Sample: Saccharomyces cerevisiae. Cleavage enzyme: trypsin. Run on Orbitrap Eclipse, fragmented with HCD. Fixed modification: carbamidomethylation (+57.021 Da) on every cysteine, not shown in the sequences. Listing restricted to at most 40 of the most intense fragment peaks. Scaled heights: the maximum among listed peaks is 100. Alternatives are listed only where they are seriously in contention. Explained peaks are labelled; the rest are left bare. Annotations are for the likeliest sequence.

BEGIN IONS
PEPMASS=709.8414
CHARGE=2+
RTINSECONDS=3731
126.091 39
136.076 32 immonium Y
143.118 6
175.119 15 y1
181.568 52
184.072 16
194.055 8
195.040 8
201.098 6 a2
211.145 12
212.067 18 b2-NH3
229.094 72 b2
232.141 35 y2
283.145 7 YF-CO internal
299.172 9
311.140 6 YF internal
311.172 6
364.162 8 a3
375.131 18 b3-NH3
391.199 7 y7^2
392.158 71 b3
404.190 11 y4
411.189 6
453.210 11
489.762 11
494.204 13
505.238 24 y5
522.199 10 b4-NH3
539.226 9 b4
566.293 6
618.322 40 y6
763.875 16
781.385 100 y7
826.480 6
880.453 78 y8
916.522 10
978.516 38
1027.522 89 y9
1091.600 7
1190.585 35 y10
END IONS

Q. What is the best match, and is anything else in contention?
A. NNYFVYLTGDGR
Confidence: 99%